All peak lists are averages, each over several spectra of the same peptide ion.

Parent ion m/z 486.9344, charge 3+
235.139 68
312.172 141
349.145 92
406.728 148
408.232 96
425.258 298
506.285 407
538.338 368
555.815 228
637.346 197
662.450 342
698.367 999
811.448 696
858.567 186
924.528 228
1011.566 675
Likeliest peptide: GQYVSLLC[Carbamidomethyl]LLHR [0.99]
Mods: carbamidomethylation on C8 | Elemental formula: C65H107N19O17S | Theoretical neutral mass: 1457.7813 Da
Annotated peaks: 312.17 [y2]; 425.26 [y3]; 538.34 [y4]; 698.37 [y5]; 811.45 [y6]; 924.53 [y7]; 1011.57 [y8]; 506.29 [y8++]; 555.82 [y9++]; 637.35 [y10++]; 349.15 [b3]; 408.23 [y3-NH3]

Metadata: Sample species: Zea mays. Fragmentation type: CID.